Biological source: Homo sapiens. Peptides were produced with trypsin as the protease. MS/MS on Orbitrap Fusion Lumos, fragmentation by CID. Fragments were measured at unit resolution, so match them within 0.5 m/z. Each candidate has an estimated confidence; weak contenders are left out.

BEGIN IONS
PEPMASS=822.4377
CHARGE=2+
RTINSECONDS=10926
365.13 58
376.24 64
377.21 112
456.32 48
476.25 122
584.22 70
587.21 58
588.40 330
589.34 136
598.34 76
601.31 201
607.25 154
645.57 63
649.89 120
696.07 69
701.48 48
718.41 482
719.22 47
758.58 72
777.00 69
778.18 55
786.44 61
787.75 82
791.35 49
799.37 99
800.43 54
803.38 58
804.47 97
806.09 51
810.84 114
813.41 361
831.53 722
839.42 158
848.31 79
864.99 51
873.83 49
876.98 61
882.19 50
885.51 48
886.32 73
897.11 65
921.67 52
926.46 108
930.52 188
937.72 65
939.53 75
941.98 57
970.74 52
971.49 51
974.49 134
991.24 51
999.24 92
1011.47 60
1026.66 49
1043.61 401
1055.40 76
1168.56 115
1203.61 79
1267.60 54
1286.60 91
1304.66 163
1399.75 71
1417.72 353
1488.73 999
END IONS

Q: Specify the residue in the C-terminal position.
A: H, histidine.

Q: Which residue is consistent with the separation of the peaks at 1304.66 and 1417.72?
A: Observed 113.06, residue mass 113.08, matched to leucine or isoleucine (L/I).

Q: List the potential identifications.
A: [TMT6plex]-FVLELPDC[Carbamidomethyl]TLAH 99%

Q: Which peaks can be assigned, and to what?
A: 1488.73 is b11 | 831.53 is b5 | 718.41 is b4 | 1043.61 is b7 | 1417.72 is b10 | 601.31 is y5 | 1304.66 is b9 | 589.34 is b3 | 476.25 is b2 | 1168.56 is y10 | 377.21 is b1 | 926.46 is y8 | 1286.60 is b9-H2O | 1203.61 is b8 | 1055.40 is y9 | 1399.75 is b10-H2O | 584.22 is y5-NH3 | 1267.60 is y11 | 719.22 is b4 M+1

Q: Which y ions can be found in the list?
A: y5, y8, y9, y10 and y11.